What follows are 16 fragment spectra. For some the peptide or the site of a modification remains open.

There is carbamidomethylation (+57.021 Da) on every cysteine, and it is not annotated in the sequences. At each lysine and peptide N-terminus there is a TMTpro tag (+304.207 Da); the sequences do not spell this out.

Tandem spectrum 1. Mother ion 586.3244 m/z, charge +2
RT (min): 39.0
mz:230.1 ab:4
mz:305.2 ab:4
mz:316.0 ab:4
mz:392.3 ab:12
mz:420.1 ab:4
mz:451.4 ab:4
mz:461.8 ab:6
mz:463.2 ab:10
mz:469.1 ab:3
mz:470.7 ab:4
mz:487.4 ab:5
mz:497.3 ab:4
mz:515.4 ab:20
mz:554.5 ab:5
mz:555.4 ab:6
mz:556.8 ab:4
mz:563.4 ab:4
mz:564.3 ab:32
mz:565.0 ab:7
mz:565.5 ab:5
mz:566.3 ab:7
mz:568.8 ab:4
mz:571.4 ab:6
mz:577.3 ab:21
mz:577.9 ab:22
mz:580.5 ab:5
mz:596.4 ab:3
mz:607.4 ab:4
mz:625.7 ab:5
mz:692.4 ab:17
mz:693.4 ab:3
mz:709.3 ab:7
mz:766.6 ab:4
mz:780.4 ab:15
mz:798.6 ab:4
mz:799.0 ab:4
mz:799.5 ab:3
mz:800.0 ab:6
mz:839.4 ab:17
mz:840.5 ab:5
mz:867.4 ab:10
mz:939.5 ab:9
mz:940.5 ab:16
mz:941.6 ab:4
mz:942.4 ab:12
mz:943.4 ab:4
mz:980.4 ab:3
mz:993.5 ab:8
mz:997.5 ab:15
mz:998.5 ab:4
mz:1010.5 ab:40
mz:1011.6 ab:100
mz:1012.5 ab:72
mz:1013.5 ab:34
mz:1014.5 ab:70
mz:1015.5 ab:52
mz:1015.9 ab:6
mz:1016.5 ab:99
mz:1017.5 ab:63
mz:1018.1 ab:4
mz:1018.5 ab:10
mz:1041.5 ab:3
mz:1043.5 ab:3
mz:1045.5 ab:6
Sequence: SATQFTGR, 0.90
Molecular formula: C44[13C]7H83N13[15N]2O16
Backbone bonds with an ion: 7 of 7
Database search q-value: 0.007
Protein's organism: Homo sapiens
Neutral mass: 1170.634 Da
Assigned peaks: 709.3: y(6)+; 780.4: y(7)+; 392.3: b(1)+; 463.2: b(2)+; 564.3: b(3)+; 692.4: b(4)+; 839.4: b(5)+; 940.5: b(6)+; 997.5: b(7)+; 316.0: y(3)-NH3+; 980.4: b(7)-NH3+; 577.3: precursor-H2O++; 693.4: b(4)+ iso1; 840.5: b(5)+ iso1; 941.6: b(6)+ iso1; 998.5: b(7)+ iso1

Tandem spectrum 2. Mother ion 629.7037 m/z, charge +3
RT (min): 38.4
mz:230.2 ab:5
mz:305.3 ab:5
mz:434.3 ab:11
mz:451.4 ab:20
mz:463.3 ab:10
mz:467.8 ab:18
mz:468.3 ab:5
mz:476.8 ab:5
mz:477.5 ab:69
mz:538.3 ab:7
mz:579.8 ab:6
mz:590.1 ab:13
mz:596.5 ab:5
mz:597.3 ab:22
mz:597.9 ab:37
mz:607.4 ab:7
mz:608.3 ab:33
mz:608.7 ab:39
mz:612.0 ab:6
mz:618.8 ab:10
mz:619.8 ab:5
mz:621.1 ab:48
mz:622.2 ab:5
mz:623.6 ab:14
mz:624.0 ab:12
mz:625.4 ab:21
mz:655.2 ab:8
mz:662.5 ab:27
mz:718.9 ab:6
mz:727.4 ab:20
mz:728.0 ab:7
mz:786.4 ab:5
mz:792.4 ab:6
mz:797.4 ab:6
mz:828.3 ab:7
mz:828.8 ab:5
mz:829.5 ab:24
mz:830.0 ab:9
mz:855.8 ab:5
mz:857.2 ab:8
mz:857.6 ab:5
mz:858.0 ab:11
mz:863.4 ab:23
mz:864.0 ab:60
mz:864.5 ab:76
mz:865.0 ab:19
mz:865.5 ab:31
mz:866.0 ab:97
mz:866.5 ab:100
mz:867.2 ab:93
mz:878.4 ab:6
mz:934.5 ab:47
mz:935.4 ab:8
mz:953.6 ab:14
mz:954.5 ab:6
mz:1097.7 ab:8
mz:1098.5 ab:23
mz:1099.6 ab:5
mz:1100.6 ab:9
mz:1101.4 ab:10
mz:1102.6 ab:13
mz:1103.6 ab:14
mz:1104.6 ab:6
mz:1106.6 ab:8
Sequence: unknown
Neutral mass: 1886.089 Da

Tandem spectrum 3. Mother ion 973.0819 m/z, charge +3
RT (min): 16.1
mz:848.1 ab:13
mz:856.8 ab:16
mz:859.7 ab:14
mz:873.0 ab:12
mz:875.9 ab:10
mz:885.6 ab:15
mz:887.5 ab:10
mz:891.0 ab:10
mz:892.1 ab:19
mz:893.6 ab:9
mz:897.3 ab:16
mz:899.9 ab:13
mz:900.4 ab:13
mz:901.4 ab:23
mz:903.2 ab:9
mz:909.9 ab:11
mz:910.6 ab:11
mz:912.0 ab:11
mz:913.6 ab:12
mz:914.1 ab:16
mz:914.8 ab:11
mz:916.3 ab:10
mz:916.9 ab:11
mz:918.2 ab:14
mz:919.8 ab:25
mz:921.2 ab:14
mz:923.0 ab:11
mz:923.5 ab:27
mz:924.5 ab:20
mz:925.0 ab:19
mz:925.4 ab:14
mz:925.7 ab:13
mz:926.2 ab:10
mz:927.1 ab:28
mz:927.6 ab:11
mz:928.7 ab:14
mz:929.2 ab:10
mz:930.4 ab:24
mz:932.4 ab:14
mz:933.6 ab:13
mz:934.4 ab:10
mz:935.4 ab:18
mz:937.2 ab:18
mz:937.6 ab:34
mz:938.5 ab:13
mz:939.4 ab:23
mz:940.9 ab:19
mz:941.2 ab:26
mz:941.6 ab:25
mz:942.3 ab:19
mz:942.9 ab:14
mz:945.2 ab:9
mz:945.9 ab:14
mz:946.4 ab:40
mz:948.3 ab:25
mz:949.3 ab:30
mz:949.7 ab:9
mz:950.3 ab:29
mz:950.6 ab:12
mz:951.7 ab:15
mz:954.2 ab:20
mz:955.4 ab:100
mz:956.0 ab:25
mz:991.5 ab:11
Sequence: not identified
Neutral mass: 2916.224 Da

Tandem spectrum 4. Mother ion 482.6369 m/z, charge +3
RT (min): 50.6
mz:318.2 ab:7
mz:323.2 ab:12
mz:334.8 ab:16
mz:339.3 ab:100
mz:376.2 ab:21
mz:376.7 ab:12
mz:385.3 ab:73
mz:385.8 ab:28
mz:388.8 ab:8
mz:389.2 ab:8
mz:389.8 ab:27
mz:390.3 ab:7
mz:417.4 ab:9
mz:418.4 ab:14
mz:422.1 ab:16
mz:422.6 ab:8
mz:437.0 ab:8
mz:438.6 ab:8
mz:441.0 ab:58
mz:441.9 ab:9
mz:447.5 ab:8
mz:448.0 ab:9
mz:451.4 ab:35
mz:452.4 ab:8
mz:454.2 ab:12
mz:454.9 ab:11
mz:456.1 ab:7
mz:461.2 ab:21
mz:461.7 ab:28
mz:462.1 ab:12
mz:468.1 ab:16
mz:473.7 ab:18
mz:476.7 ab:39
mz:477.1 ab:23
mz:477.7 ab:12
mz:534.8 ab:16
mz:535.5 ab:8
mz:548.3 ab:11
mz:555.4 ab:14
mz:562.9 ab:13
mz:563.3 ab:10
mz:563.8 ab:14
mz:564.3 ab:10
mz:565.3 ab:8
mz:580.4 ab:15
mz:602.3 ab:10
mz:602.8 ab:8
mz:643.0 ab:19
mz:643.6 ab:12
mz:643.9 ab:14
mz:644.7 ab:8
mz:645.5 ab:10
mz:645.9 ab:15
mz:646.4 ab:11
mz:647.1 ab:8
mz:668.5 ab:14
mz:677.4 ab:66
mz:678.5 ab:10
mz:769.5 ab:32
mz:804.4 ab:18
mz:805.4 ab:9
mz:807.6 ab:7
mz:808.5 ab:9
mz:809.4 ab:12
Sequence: LHITPEK, 0.85
Molecular formula: C54[13C]14H114N12[15N]4O17
Backbone bonds with an ion: 6 of 6
Neutral mass: 1444.889 Da
Assigned peaks: 451.4: y(1)+; 580.4: y(2)+; 677.4: y(3)+; 339.3: y(3)++; 389.8: y(4)++; 418.4: b(1)+; 555.4: b(2)+; 668.5: b(3)+; 334.8: b(3)++; 769.5: b(4)+; 385.3: b(4)++; 563.3: y(2)-NH3+; 476.7: precursor-H2O+++; 452.4: y(1)+ iso1; 678.5: y(3)+ iso1

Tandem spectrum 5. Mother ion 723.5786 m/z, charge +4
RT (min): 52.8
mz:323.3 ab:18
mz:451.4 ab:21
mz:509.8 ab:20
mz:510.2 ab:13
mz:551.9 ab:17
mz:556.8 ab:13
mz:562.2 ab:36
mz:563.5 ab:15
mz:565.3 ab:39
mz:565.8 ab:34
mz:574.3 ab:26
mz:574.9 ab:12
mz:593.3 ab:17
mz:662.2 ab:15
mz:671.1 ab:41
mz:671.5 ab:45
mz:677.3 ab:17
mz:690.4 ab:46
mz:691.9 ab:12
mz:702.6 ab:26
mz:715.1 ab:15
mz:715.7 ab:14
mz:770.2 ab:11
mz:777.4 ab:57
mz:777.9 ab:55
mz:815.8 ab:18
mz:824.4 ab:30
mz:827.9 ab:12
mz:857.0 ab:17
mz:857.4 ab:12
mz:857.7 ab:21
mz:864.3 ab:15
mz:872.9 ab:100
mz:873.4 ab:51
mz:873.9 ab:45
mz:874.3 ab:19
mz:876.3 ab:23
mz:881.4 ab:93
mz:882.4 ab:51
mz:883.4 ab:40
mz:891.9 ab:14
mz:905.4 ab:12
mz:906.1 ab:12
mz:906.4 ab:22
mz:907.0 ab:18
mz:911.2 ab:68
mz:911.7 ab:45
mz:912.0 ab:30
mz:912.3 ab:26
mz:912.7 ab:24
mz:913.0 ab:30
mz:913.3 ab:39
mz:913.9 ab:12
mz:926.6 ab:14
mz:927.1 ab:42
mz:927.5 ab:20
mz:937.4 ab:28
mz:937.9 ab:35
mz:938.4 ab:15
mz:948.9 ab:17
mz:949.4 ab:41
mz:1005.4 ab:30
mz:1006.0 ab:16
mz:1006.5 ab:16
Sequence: unidentified
Neutral mass: 2890.285 Da

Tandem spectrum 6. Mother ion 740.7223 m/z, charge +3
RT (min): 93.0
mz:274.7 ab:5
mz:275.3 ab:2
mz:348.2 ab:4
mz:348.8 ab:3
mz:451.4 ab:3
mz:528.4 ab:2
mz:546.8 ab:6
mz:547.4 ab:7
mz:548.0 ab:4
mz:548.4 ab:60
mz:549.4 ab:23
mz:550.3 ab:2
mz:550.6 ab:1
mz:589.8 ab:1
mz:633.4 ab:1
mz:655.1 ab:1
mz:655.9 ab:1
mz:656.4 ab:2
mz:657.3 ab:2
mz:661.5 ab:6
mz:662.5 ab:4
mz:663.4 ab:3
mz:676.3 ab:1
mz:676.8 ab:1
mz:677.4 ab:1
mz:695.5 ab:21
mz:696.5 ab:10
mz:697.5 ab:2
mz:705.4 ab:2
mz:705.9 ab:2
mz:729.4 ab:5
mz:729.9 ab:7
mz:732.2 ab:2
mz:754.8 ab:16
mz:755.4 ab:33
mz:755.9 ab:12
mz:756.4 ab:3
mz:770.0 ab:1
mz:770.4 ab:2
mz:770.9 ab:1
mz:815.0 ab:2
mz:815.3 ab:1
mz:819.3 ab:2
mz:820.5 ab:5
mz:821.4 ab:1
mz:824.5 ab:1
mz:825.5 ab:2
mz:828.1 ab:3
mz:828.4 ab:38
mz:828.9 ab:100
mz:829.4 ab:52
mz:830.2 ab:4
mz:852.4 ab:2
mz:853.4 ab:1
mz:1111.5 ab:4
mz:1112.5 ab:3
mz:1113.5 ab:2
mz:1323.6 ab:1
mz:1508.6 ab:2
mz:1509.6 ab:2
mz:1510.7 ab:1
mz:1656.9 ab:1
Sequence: none found
Neutral mass: 2219.145 Da

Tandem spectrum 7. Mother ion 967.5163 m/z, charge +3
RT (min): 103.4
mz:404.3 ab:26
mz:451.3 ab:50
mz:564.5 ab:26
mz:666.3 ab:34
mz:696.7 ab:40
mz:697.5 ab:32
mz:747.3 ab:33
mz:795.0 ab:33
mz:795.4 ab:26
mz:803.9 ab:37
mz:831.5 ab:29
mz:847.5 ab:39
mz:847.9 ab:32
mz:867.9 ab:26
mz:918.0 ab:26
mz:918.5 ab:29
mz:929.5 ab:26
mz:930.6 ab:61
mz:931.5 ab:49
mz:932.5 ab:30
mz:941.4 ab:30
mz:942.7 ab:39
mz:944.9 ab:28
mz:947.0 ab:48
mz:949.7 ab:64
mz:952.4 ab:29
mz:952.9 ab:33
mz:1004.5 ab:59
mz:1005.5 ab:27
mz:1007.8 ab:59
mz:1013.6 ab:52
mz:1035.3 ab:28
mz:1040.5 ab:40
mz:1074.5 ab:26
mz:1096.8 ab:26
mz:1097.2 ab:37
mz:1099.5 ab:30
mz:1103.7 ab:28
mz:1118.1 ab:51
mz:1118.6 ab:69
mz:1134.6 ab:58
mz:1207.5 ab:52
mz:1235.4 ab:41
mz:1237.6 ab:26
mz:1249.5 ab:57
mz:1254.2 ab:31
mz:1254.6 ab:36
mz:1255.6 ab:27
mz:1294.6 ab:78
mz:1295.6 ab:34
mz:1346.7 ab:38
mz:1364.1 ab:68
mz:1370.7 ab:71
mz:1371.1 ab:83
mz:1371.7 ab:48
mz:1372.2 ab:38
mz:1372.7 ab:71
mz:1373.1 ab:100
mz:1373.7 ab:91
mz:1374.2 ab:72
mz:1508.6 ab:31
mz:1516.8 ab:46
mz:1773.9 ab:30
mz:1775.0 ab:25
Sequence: VFDKYMTISGFQIEETIDR, 0.95
Molecular formula: C119[13C]14H208N26[15N]4O39S
Backbone bonds with an ion: 10 of 18
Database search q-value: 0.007
Protein's organism: Homo sapiens
Neutral mass: 2899.527 Da
Assigned peaks: 1207.5: y(10)+; 1294.6: y(11)+; 1508.6: y(13)+; 1118.6: y(16)++; 404.3: b(1)+; 666.3: b(3)+; 747.3: b(7)++; 803.9: b(8)++; 847.5: b(9)++; 949.7: b(11)++; 1013.6: b(12)++; 1134.6: b(14)++; 1364.1: b(18)++; 1249.5: y(18)++ or b(16)++; 1295.6: y(11)+ iso1

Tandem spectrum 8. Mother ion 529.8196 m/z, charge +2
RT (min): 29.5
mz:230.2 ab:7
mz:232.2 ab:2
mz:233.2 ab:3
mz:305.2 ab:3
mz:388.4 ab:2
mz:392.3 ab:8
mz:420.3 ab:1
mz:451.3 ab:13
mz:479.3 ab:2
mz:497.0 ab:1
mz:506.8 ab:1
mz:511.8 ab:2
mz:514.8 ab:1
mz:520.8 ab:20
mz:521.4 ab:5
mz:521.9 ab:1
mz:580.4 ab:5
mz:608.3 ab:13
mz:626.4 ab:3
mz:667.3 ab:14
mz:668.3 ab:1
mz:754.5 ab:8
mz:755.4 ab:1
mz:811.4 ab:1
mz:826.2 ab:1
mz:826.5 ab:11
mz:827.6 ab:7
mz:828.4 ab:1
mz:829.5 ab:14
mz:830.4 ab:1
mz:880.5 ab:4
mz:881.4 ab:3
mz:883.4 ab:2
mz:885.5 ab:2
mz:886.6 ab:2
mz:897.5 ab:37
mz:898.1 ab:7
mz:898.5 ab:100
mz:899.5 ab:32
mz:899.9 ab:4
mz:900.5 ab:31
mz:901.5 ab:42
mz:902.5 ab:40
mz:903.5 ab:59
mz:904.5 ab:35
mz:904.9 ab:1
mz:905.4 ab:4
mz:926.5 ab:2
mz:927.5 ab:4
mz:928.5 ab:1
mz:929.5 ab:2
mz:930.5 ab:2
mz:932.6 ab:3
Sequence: none found
Neutral mass: 1057.625 Da

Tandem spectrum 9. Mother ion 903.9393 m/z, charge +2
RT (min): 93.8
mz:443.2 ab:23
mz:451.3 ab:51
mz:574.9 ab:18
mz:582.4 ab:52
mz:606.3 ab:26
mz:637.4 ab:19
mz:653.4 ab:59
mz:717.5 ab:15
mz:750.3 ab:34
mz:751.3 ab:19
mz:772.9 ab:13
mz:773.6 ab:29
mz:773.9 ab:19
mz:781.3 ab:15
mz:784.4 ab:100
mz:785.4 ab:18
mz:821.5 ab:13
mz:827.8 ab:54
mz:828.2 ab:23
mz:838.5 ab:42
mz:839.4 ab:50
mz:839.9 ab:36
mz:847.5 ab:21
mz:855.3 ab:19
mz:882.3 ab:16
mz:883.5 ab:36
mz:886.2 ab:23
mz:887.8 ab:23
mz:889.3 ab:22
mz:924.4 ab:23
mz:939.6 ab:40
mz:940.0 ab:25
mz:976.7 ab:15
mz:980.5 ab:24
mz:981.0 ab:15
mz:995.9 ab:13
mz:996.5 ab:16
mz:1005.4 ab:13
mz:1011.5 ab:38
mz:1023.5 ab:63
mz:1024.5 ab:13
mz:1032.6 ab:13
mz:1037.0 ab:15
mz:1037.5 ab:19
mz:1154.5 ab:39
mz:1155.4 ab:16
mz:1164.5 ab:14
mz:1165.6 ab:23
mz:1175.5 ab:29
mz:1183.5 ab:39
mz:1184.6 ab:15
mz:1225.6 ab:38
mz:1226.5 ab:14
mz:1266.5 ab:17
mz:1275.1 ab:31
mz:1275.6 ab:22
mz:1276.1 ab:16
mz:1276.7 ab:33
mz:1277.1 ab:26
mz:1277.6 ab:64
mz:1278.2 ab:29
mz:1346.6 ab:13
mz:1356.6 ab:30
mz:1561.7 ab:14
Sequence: unassigned
Neutral mass: 1805.864 Da

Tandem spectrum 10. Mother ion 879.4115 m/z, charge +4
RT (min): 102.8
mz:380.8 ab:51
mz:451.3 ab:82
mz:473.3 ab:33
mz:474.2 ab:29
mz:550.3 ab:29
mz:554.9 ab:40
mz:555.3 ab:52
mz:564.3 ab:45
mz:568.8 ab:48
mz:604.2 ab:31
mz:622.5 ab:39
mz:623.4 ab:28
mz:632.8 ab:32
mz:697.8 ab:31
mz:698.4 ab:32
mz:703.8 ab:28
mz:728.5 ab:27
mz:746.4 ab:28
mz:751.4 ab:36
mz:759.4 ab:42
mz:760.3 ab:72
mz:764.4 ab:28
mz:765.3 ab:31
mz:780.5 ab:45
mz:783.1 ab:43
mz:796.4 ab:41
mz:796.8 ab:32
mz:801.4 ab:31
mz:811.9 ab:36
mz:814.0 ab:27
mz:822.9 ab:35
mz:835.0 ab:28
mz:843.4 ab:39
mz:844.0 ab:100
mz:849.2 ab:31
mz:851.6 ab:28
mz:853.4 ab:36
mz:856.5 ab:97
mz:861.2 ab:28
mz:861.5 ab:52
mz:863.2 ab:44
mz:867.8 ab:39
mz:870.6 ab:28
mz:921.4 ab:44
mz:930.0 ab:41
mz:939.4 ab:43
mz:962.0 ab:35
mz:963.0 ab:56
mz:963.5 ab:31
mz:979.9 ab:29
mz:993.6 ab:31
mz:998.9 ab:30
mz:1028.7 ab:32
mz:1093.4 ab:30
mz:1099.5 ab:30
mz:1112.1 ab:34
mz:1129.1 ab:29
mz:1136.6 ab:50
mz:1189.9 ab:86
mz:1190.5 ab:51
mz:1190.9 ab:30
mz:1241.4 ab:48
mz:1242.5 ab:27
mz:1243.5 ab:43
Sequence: EFCQCDFDIAGQFDPMIPDAECLK, 0.90
Molecular formula: C141[13C]14H234N32[15N]4O48S4
Backbone bonds with an ion: 10 of 23
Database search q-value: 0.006
Protein's organism: Homo sapiens
Neutral mass: 3513.617 Da
Assigned peaks: 451.3: y(1)+; 564.3: y(2)+; 853.4: y(4)+; 1136.6: y(7)+; 870.6: y(12)++; 963.0: y(14)++; 998.9: y(15)++; 1243.5: y(19)++; 703.8: b(8)++; 962.0: b(13)++; 1189.9: b(17)++

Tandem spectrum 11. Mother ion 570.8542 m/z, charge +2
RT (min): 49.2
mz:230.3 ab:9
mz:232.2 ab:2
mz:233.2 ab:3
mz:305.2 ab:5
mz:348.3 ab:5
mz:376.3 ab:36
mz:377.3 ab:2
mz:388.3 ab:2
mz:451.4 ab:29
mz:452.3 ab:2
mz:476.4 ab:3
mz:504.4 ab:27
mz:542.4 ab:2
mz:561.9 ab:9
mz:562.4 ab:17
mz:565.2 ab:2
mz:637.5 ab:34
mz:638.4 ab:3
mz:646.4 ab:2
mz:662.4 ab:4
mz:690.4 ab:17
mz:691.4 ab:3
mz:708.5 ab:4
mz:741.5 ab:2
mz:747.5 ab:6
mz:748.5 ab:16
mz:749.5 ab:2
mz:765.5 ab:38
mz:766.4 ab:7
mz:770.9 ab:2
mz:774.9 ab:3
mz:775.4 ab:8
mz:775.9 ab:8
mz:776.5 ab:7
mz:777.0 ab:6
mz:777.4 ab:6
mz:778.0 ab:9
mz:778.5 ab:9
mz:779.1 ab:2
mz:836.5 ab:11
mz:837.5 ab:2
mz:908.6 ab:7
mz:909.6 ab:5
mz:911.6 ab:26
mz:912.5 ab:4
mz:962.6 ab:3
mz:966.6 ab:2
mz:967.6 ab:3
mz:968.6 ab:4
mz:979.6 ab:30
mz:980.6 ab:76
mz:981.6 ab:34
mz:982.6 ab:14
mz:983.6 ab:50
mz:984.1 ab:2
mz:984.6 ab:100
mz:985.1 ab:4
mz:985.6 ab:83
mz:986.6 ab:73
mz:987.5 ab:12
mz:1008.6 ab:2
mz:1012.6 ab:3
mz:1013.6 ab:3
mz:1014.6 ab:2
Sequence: no reliable match
Neutral mass: 1139.694 Da

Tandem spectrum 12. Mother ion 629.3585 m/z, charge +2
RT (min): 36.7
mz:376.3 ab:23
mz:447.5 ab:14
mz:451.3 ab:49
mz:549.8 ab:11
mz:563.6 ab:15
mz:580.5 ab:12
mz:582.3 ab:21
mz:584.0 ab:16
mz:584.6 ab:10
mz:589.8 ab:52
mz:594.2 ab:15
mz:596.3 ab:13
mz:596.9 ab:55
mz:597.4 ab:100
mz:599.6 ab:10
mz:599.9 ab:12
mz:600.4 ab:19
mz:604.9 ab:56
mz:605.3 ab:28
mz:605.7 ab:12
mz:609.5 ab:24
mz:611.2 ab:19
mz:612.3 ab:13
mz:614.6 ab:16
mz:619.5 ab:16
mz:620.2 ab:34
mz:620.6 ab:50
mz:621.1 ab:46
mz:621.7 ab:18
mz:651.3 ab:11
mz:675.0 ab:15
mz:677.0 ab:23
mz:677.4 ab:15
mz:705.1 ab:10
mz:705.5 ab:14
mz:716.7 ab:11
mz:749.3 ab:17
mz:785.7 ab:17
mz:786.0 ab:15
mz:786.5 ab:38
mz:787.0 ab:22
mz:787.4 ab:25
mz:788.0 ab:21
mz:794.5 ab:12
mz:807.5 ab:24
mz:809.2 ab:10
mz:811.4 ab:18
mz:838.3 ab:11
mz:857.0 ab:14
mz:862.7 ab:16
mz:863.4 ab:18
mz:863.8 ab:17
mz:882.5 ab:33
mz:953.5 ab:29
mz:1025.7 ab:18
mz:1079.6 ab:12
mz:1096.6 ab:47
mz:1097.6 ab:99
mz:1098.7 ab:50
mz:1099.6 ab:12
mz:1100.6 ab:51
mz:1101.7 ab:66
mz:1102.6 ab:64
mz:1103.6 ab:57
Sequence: unidentified
Neutral mass: 1256.702 Da

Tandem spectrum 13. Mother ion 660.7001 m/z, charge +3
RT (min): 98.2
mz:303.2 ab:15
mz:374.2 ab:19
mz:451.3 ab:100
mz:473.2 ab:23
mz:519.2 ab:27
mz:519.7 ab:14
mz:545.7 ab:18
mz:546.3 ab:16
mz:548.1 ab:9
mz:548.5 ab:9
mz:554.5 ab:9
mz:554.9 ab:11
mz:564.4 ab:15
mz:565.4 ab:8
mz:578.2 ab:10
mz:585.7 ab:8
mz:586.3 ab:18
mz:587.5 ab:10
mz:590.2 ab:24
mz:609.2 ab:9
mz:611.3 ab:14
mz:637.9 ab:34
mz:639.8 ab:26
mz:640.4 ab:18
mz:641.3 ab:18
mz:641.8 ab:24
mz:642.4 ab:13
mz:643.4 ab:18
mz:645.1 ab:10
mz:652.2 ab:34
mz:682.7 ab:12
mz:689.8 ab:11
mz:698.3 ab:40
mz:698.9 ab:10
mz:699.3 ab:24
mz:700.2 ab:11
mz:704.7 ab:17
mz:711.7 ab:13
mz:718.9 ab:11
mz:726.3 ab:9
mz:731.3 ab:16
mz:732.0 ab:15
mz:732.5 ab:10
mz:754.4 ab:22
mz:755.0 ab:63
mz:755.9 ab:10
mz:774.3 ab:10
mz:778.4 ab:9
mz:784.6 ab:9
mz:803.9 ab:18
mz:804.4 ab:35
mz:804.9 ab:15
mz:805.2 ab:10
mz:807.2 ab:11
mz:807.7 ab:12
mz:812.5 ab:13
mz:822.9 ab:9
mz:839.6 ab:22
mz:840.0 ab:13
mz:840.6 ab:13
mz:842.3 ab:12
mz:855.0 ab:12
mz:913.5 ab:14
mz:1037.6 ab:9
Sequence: DFIDNQMLLLVAQR, 0.98
Molecular formula: C82[13C]7H147N21[15N]2O25S
Backbone bonds with an ion: 6 of 13
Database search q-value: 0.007
Protein's organism: Homo sapiens
Neutral mass: 1979.078 Da
Assigned peaks: 303.2: y(2)+; 374.2: y(3)+; 473.2: y(4)+; 586.3: y(5)+; 812.5: y(7)+; 1037.6: b(6)+; 698.3: b(9)++; 754.4: b(10)++; 804.4: b(11)++; 839.6: b(12)++; 652.2: a(3)+

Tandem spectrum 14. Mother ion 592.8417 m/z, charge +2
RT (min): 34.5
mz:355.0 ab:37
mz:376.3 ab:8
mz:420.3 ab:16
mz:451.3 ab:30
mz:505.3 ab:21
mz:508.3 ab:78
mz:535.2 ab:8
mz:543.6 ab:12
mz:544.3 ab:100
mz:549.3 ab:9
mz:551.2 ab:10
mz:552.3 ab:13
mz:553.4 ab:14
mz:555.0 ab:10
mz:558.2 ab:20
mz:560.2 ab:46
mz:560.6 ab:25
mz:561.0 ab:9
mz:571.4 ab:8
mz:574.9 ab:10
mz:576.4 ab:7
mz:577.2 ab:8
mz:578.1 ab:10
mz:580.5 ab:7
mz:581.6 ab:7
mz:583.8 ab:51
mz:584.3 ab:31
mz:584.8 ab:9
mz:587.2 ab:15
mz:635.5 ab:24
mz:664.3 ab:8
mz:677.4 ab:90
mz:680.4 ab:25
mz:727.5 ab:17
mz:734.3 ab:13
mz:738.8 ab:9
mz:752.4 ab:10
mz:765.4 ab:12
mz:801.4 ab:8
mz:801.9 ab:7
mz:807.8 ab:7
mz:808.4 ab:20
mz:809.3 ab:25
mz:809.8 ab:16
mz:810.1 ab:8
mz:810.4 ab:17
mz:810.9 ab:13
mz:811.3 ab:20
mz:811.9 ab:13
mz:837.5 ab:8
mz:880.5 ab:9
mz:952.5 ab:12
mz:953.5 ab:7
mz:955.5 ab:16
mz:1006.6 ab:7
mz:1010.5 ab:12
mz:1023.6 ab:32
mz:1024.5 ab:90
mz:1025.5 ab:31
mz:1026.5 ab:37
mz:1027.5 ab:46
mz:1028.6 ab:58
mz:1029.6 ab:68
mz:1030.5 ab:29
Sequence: no peptide assigned
Neutral mass: 1183.669 Da

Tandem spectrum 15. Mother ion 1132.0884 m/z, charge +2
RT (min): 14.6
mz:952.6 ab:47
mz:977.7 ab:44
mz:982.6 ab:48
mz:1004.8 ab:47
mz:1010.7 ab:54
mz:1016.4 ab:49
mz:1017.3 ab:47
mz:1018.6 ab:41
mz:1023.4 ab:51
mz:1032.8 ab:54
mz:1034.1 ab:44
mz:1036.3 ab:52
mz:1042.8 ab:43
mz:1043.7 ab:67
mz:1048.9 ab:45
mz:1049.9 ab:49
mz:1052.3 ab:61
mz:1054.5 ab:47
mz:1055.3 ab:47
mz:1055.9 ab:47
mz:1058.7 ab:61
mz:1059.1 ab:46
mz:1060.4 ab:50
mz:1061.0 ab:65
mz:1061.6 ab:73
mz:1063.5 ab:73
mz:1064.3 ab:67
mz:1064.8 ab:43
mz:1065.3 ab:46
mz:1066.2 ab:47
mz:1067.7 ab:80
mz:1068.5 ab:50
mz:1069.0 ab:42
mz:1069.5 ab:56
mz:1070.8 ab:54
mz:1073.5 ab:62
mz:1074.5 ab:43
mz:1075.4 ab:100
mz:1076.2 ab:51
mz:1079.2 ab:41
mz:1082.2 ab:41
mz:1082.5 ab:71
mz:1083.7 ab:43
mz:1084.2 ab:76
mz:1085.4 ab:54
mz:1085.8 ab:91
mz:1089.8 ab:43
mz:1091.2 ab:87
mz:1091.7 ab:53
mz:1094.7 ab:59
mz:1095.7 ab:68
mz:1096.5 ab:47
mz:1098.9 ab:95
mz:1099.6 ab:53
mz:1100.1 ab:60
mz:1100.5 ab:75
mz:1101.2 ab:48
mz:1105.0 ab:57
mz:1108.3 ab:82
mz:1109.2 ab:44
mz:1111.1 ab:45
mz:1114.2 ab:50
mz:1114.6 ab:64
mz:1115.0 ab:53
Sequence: not identified
Neutral mass: 2262.162 Da

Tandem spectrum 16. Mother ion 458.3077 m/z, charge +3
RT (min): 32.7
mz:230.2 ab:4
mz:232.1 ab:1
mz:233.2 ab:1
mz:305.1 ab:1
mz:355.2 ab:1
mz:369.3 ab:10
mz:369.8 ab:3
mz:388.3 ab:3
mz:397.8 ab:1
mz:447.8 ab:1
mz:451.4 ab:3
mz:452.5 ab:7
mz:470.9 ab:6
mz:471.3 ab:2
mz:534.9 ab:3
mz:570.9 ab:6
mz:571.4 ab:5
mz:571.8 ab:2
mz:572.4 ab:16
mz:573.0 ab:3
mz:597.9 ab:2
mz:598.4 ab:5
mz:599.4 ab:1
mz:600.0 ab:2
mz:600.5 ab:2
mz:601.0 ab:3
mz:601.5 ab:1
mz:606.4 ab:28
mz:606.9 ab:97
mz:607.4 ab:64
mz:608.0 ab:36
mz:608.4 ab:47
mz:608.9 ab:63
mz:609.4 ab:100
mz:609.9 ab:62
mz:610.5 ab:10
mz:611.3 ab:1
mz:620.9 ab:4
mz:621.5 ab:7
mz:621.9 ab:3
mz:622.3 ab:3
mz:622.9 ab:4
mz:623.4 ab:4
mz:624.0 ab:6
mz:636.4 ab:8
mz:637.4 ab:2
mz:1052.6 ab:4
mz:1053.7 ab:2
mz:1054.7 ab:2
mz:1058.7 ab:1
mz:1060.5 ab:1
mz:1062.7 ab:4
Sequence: none found
Neutral mass: 1371.901 Da

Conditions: Material from Homo sapiens was analysed. Protease: trypsin. Which instrument and fragmentation? Orbitrap Fusion Lumos and CID. MS2 resolution: low (0.5 m/z tolerance).